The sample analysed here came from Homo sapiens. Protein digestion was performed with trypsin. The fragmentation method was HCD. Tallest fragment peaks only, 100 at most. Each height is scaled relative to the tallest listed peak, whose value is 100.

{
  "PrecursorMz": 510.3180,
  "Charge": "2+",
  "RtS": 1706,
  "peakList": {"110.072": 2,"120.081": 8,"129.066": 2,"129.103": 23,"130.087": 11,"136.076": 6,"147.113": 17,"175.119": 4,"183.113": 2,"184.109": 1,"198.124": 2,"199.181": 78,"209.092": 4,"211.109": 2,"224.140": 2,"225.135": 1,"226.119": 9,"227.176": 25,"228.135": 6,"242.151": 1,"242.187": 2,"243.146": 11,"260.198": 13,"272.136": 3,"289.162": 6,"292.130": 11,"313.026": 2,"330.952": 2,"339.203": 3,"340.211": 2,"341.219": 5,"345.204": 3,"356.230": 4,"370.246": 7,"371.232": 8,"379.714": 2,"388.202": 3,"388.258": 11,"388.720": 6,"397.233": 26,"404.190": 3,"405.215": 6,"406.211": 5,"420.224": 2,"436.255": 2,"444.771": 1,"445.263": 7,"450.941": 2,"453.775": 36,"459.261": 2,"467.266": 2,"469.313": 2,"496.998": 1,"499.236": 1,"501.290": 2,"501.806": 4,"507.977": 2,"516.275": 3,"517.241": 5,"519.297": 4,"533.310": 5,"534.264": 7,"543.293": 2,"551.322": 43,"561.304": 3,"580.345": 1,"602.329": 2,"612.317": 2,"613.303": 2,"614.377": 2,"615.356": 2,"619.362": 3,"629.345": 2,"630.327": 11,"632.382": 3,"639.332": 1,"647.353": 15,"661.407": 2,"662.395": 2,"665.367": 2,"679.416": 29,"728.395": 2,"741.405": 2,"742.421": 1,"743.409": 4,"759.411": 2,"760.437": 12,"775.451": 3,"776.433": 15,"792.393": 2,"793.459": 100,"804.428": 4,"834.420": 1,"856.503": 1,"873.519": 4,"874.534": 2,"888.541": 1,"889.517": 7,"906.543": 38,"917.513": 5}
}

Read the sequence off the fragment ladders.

The neutral mass is 1018.621 Da for the 2+ precursor at m/z 510.3180.

The y-ion series, read from the C-terminus, with a start of 19.018 (water plus a proton):
y1 147.113: +128.095 = K
y2 260.198: +113.085 = L/I
y3 388.258: +128.060 = Q
y4 551.322: +163.064 = Y
y5 679.416: +128.094 = K
y6 793.459: +114.043 = N
y7 906.543: +113.084 = L/I
Interval from the last y ion to the full peptide (MH+): 113.09 = L/I

b series (read from the N-terminus; start 1.007, a proton):
b2 227.176: +226.169 = a mass that would fit L/I + L/I
b3 341.219: +114.043 = N
b4 469.313: +128.094 = K
b5 632.382: +163.069 = Y
b6 760.437: +128.055 = Q
b7 873.519: +113.082 = L/I
From the end of the b ladder to the whole peptide (MH+, less water): 128.10 = K

The sequence assigned to this spectrum is ILNKYQLK, and its computed mass is 1018.618 Da. Caveat: nothing in these steps tells L from I.

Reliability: firm, 99%
Matched peaks: 147.113 y1, 260.198 y2, 388.258 y3, 551.322 y4, 679.416 y5, 340.211 y5++, 793.459 y6, 397.233 y6++, 906.543 y7, 453.775 y7++, 227.176 b2, 341.219 b3, 469.313 b4, 632.382 b5, 760.437 b6, 873.519 b7, 129.103 y1-H2O, 130.087 y1-NH3, 242.187 y2-H2O, 370.246 y3-H2O, 371.232 y3-NH3, 533.310 y4-H2O, 662.395 y5-NH3, 776.433 y6-NH3, 388.720 y6-NH3++, 889.517 y7-NH3, 445.263 y7-NH3++, 615.356 b5-NH3, 742.421 b6-H2O, 743.409 b6-NH3, 856.503 b7-NH3, 199.181 a2, 501.806 parent-NH3++, 228.135 internal LN, 242.151 internal QL, 243.146 internal NK, 292.130 internal YQ, 356.230 internal LNK, 405.215 internal YQL, 406.211 internal NKY, 420.224 internal KYQ, 519.297 internal LNKY, 534.264 internal NKYQ, 136.076 Imm-Y